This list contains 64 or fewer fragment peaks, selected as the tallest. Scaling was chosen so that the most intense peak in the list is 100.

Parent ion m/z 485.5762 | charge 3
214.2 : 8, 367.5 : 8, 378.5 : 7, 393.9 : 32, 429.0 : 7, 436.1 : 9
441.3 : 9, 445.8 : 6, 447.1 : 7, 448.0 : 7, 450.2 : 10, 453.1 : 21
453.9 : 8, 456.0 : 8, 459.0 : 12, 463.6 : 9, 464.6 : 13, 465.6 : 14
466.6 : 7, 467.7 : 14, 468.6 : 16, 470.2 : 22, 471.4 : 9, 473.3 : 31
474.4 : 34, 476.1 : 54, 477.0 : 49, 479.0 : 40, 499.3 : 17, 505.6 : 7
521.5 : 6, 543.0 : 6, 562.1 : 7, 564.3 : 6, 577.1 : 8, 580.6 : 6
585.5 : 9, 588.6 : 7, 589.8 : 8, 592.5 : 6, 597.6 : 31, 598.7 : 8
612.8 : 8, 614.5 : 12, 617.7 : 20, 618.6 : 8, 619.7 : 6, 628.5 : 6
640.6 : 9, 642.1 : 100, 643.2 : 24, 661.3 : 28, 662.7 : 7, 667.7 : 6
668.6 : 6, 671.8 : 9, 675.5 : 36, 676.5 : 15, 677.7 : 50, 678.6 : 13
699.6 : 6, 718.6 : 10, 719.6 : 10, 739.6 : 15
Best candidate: NYQHGVGAEGAVPR (prob. 90%)
PTMs: none; Monoisotopic mass: 1453.7062 Da; Precursor mass error: +0.4 ppm; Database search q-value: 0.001
Marked peaks: 499.3: y5, 589.8: y12^2+, 479.0: b9^2+, 592.5: b12^2+

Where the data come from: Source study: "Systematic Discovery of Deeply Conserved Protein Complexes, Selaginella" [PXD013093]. The origin of the sample is Selaginella moellendorffii. Sample details: run type: fraction series; material: green tissue; extract: native protein extract, size exclusion chromatography; fraction: SEC fraction 20. The protease used was trypsin. MS/MS acquired on Orbitrap Fusion Lumos. Fragment m/z values are accurate only to about 0.5.